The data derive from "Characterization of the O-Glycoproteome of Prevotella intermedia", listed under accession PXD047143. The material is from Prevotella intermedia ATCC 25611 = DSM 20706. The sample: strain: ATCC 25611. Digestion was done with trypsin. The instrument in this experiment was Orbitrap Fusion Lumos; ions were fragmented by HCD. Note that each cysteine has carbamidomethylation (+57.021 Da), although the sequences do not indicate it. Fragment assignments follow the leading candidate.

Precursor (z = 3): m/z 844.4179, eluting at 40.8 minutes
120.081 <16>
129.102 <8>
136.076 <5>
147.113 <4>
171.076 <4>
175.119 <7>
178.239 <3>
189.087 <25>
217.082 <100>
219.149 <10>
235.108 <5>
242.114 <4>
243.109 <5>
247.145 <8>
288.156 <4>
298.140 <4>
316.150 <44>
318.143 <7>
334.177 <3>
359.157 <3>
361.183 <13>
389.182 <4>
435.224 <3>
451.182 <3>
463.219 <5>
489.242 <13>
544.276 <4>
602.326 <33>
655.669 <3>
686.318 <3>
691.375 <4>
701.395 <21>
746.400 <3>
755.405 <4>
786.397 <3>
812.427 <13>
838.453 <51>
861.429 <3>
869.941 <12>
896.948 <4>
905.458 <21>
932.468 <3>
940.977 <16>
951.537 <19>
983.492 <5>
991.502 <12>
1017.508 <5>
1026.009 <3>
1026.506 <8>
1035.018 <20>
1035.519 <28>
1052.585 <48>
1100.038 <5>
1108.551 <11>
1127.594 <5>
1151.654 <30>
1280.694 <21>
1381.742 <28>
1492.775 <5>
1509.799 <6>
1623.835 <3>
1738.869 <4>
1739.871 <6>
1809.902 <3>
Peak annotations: 175.119 -> y1+, 361.183 -> y3+, 489.242 -> y4+, 602.326 -> y5+, 701.395 -> y6+, 838.453 -> y7+, 951.537 -> y8+, 1052.585 -> y9+, 1151.654 -> y10+, 1280.694 -> y11+, 1381.742 -> y12+, 691.375 -> y12++, 1509.799 -> y13+, 755.405 -> y13++, 1623.835 -> y14+, 812.427 -> y14++, 1738.869 -> y15+, 869.941 -> y15++, 1809.902 -> y16+, 905.458 -> y16++, 940.977 -> y17++, 991.502 -> y18++, 1035.018 -> y19++, 1108.551 -> y20++, 217.082 -> b2+, 316.150 -> b3+, 463.219 -> b4+, 1492.775 -> y13-NH3+, 746.400 -> y13-H2O++, 861.429 -> y15-NH3++, 896.948 -> y16-NH3++, 932.468 -> y17-NH3++, 1026.009 -> y19-H2O++, 1026.506 -> y19-NH3++, 1100.038 -> y20-NH3++, 298.140 -> b3-H2O+, 189.087 -> a2+, 288.156 -> a3+, 435.224 -> a4+, 219.149 -> internal-VF-CO, 235.108 -> internal-FS, 243.109 -> internal-NQ, 247.145 -> internal-VF, 334.177 -> internal-VFS, 359.157 -> internal-QTE, 120.081 -> imm. F, 1035.519 -> y19++ 13C, 1739.871 -> y15+ 13C
Peptide: SEVFSTAADNQTEVTIHVLQGER
Confidence in the match: 0.99
Also possible: none close
Formula: C107H171N31O40
Theoretical neutral mass: 2530.2300 Da
Error: +0.8 ppm
Matched intensity: 91%
Bonds covered: 20 of 22
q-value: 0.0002
From protein: Chaperone protein DnaK (dnaK, A0A2G8I9B2)
Protein positions: 418-440
Protein's organism: Prevotella intermedia
Observed mass: 2530.232 Da